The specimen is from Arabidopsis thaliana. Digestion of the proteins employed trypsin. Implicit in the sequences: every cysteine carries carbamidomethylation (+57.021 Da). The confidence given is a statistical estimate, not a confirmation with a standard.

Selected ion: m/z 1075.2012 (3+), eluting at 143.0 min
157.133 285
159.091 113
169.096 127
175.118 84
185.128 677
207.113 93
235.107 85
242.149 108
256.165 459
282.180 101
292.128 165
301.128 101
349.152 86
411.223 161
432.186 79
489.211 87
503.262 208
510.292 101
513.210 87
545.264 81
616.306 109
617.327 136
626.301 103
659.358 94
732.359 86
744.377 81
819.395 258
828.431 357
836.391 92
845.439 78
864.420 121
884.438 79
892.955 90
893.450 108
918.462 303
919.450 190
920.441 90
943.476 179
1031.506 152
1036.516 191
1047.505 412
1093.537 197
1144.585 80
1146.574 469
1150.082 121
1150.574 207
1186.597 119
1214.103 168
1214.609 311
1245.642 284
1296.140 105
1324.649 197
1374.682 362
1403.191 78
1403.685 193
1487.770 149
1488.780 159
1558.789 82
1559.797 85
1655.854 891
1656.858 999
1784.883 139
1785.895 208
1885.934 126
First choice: ALAYGTGYGALNWTEPALEVVEVCRPCVK [very high, 99%]
Molecular formula: C144H223N37O43S2 | Theoretical neutral mass: 3222.5842 Da | Error: -0.8 ppm | Share of listed intensity explained: 84% | Bonds covered: 20 of 28 | Precursor neutral mass: 3222.582 Da | Termini: one end was not made by the enzyme | Order not fixed by the main ion series: A1-L2, G5-Y8, G9-A10, P26-K29
Peak identities:
ion	m/z
a2	157.133
W immonium	159.091
internal-PA	169.096
b2	185.128
internal-AY-CO	207.113
internal-AY	235.107
internal-GAL	242.149
b3	256.165
internal-PAL	282.180
internal-AYG	292.128
internal-NW	301.128
internal-GYGA	349.152
internal-EPAL	411.223
y4	503.262
internal-PALEV	510.292
b7-H2O	616.306
y5	659.358
y6	819.395
y14++	828.431
b9-H2O	836.391
y15-NH3++	884.438
y15++	892.955
y15++ iso1	893.450
y7	918.462
y16++	943.476
y17++	1036.516
y8	1047.505
y18++	1093.537
y9	1146.574
y19++	1150.082
y19++ iso1	1150.574
y21++	1214.103
y21++ iso1	1214.609
y10	1245.642
y11	1374.682
y25++	1403.191
y25++ iso1	1403.685
y12	1487.770
y12 iso1	1488.780
y13	1558.789
y13 iso1	1559.797
y14	1655.854
y14 iso1	1656.858
y15	1784.883
y15 iso1	1785.895
y16	1885.934